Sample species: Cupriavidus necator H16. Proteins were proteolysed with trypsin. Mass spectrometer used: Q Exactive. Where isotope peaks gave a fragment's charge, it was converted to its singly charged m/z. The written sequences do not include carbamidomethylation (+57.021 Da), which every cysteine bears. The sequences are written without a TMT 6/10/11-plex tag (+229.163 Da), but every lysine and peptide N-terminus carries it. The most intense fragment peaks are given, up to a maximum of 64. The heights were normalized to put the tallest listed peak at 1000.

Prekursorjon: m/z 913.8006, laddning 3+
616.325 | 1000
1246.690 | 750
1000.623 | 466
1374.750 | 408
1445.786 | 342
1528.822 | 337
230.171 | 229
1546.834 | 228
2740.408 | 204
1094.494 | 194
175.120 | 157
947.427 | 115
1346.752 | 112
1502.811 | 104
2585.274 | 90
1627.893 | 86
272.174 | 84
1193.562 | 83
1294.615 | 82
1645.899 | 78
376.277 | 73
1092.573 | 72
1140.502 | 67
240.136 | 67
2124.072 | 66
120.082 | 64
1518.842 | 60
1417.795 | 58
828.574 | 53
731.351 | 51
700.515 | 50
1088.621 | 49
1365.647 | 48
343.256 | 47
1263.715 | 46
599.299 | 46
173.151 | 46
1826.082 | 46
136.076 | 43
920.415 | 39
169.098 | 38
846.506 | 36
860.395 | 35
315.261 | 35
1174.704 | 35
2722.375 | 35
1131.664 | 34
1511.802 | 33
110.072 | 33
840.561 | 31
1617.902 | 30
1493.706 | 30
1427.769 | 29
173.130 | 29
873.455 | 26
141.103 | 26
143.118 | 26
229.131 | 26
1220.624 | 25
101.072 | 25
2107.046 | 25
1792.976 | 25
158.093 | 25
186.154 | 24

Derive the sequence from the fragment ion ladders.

Precursor neutral mass is 2738.380 Da (m/z 913.8006, charge state 3+).

y ladder from the C-terminus, baseline water + proton = 19.018:
y1 175.120: +156.102 = R
y 616.325: +441.205 = a gap of unknown composition
y 731.351: +115.026 = D
y 860.395: +129.044 = E
y 947.427: +87.032 = S
y 1094.494: +147.067 = F
y 1193.562: +99.068 = V
y 1294.615: +101.053 = T
y 1365.647: +71.032 = A
y 1493.706: +128.059 = Q
The last y ion falls 1245.68 short of MH+, which corresponds to a gap of unknown composition

Series: b; read from: N-terminus; start: a proton (1.007):
b1 343.256: +342.249 = L/I with the terminal +229.16
b2 700.515: +357.259 = K(+229.16)
b3 828.574: +128.059 = Q
b5 1000.623: +172.049 = possibly D + G
b6 1131.664: +131.041 = M
b7 1246.690: +115.026 = D
b8 1374.750: +128.060 = Q
b9 1445.786: +71.036 = A
b10 1546.834: +101.048 = T
b11 1645.899: +99.065 = V
b12 1792.976: +147.077 = F
b 2124.072: +331.096 = a gap of unknown composition

Combined: LKQ{172.049}MDQATVFSED{441.205}R. These steps give only the mass of each gap. Mass does not tell L from I, so L stands for either.

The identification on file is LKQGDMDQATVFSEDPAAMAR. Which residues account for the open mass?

GD weighs 172.048, for the gap of 172.049.
PAAMA weighs 441.205, for the gap of 441.205.
The peptide's calculated mass is 2738.377 Da.

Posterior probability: 99%
Ion assignments:
- 175.120: y1+
- 616.325: y6+
- 731.351: y7+
- 860.395: y8+
- 947.427: y9+
- 1094.494: y10+
- 1193.562: y11+
- 1294.615: y12+
- 1365.647: y13+
- 1493.706: y14+
- 343.256: b1+
- 700.515: b2+
- 828.574: b3+
- 1000.623: b5+
- 1131.664: b6+
- 1246.690: b7+
- 1374.750: b8+
- 1445.786: b9+
- 1546.834: b10+
- 1645.899: b11+
- 1792.976: b12+
- 2124.072: b15+
- 158.093: y1-NH3+
- 229.131: y2-NH3+
- 599.299: y6-NH3+
- 1427.769: b9-H2O+
- 1528.822: b10-H2O+
- 1627.893: b11-H2O+
- 2107.046: b15-NH3+
- 315.261: a1+
- 1346.752: a8+
- 1417.795: a9+
- 1518.842: a10+
- 1617.902: a11+
- 141.103: internal PA-CO
- 169.098: internal PA
- 240.136: internal PAA
- 101.072: imm Q
- 120.082: imm F
- 230.171: intact tag